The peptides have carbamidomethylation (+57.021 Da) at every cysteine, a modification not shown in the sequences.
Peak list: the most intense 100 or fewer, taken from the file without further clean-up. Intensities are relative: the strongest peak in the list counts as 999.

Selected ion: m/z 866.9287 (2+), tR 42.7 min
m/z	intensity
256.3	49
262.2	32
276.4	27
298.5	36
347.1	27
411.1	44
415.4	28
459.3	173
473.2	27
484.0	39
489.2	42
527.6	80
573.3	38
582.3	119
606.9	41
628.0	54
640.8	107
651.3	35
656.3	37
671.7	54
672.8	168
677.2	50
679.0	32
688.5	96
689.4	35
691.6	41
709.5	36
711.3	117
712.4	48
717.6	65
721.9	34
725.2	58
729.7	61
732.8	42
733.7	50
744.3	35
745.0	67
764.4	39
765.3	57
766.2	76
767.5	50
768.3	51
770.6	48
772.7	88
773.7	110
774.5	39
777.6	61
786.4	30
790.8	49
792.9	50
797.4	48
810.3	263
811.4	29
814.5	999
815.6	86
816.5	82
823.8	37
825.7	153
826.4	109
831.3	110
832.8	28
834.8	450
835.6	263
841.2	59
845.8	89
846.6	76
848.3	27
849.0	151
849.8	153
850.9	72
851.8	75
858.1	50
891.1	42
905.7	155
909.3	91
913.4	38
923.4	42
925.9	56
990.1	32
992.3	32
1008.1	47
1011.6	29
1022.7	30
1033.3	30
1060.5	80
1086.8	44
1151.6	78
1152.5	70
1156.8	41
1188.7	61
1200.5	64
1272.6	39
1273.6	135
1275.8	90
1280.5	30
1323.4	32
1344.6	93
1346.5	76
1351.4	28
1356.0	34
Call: FGAIAGCM(+15.99)VVEGNVHR (0.99)
Chemical formula: C73H117N23O22S2
Calculated mass: 1731.8185 Da
Mass error: +14.0 ppm
Matched intensity: 18%
Measured neutral mass: 1731.843 Da
Order taken from the database: F1-I4, G6-C7, G12-N13, V14-R16
Peak identities:
m/z 411.1: y3
m/z 489.2: a6
m/z 582.3: y5
m/z 672.8: y12++
m/z 677.2: b7
m/z 711.3: y6
m/z 712.4: y6 13C
m/z 810.3: y7
m/z 811.4: y7 13C
m/z 909.3: y8
m/z 923.4: b9
m/z 1151.6: b11
m/z 1152.5: b11 13C
m/z 1273.6: y11
m/z 1344.6: y12

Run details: Sample details: organism: Azotobacter chroococcum; strain: NCIMB 8003; material: cells. Protease used: trypsin. These are CID spectra acquired on Orbitrap Fusion. Fragment tolerance: 0.5 m/z.